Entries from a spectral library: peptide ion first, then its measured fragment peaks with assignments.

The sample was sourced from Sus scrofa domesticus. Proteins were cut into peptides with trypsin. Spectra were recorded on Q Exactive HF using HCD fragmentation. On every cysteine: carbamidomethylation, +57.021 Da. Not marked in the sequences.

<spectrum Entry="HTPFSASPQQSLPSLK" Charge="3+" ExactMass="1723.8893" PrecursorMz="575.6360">
<peak_mz>104.053 110.072 115.087 120.081 129.102 130.086 136.076 147.113 157.097 159.092 167.081 171.149 175.090 175.119 185.092 198.125 199.180 201.124 203.087 210.025 215.137 226.118 233.095 235.144 239.113 243.078 260.198 288.082 301.450 347.223 353.146 402.538 429.146 444.281 490.261 491.256 499.287 505.772 506.273 552.259 589.328 619.826 620.328 623.292 630.453 642.316 644.398 676.874 677.372 701.270 702.414 703.409 710.328 728.345 755.435 771.907 772.452 855.433 889.464 951.536 997.569 1041.485 1171.604 1483.125</peak_mz>
<y>18 77 26 53 82 35 64 54 15 33 26 25 20 50 32 16 21 22 13 25 13 53 26 13 62 14 17 13 37 15 15 16 18 100 27 18 25 13 26 31 41 18 51 37 17 13 45 33 40 17 14 17 48 22 25 18 42 22 40 18 19 14 15 14</y>
<ann>"" "H immonium" "" "F immonium" "y1-H2O" "y1-NH3" "" "y1" "" "" "" "" "" "" "" "" "" "" "" "" "" "" "" "" "b2" "" "y2" "" "" "" "" "" "" "y4" "" "" "y9 2+" "" "" "b5-H2O" "" "" "" "b6-H2O" "" "" "y6" "" "" "" "" "" "b7-H2O" "b7" "y7-NH3" "" "y7" "" "" "" "y9" "" "" ""</ann>
</spectrum>
Reliability: 0.99

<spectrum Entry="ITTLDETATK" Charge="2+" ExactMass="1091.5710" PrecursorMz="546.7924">
<peak_mz>101.071 102.055 104.053 110.071 128.107 129.102 136.076 142.122 147.113 157.096 158.092 173.128 175.119 181.097 183.113 187.144 197.128 201.123 212.102 214.477 215.139 216.098 271.176 281.126 288.149 288.203 292.130 298.178 301.454 319.198 360.198 402.006 420.246 472.239 489.250 528.277 529.267 531.287 549.292 602.328 603.330 631.317 632.314 664.315 686.395 701.371 742.351 743.351 747.369 759.370 760.378 765.390 766.390 777.398 800.443 818.397 849.457 878.448 879.437 880.428 890.410 891.417 979.494 992.469</peak_mz>
<y>22 16 26 30 22 48 72 18 25 13 12 50 100 28 22 69 27 25 22 12 32 16 21 14 18 86 18 13 19 17 12 12 16 21 12 32 12 13 11 12 21 26 38 50 16 20 18 23 16 22 45 14 22 34 47 27 14 57 15 19 14 66 33 23</y>
<ann>"" "E immonium" "" "" "" "y1-H2O" "" "" "y1" "" "" "" "" "" "" "a2" "b2-H2O" "" "" "" "b2" "" "" "" "" "" "" "b3-H2O" "" "y3" "" "" "y4" "" "" "" "" "" "y5" "" "" "" "" "y6" "" "" "" "" "" "" "y7-NH3" "" "" "y7" "" "" "" "y8" "" "" "" "" "y9" ""</ann>
</spectrum>
Reliability: 0.99